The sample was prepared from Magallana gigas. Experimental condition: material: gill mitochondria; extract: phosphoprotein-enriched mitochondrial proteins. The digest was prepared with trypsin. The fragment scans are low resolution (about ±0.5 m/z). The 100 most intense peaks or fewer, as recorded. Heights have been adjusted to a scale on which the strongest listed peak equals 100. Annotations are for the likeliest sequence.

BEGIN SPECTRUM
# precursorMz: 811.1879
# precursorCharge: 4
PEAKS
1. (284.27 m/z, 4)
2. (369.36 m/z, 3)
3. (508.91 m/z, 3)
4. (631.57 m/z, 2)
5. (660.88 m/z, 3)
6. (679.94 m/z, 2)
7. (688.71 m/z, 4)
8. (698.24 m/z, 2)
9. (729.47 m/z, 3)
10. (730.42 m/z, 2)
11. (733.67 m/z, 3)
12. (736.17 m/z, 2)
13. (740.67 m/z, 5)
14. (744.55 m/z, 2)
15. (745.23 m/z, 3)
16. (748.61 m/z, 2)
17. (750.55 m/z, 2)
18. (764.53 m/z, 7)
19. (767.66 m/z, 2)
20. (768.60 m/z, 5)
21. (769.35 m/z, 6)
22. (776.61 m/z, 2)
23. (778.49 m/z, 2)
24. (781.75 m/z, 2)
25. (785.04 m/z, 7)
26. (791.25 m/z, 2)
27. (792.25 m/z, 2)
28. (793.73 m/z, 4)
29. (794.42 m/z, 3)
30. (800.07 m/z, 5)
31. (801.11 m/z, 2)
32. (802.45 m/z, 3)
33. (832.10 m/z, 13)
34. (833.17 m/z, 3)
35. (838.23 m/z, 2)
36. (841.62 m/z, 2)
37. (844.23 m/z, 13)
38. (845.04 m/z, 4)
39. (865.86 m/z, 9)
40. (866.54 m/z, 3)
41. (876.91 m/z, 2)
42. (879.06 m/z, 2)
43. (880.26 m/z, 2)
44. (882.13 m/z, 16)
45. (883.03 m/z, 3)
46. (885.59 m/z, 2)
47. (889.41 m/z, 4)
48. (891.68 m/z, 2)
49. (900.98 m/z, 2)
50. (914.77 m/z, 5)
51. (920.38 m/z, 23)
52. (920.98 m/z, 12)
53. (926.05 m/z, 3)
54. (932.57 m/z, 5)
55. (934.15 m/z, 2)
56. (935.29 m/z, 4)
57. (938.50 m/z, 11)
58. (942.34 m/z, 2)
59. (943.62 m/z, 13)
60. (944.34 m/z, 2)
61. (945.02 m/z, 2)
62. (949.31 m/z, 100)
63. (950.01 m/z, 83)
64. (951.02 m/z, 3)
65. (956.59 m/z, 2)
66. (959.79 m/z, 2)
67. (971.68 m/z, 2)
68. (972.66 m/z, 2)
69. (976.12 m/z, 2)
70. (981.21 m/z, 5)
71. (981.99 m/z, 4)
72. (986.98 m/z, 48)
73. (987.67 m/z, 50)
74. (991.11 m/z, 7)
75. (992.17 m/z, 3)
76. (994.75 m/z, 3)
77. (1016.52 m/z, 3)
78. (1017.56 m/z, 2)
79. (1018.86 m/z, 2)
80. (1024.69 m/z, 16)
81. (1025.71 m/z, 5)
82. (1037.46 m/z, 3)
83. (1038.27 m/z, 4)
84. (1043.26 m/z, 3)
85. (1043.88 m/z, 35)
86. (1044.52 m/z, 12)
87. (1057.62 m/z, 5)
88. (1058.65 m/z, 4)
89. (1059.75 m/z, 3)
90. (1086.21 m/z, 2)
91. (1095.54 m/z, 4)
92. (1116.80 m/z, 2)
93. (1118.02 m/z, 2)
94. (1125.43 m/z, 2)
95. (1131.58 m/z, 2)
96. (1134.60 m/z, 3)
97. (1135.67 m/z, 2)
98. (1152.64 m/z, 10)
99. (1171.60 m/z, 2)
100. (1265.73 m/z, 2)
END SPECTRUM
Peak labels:
729.47  y6
1016.52  y9 +GET
1131.58  y10 +D
991.11  y18++
1116.80  y20++ +NH
844.23  y23+++ +NLA
882.13  y24+++ +I
920.38  y25+++ +D
949.31  y26+++ +S
986.98  y27+++ +L
1024.69  y28+++ +L
1043.88  y29+++ +G
284.27  b3 +IGL
730.42  y6 13C
1017.56  y9 13C
Candidate: IGLLSDINLANHPGLINLLEDGETPEDLKK, probability 99%
Modifications: none
Calculated monoisotopic mass: 3240.7242 Da
Precursor mass error: -0.5 ppm
Matched intensity: 39%
Cleavages seen: 12 of 29
Stretches of unproven order: N8-A10, N11-H12, P13-E20, G22-T24, P25-K30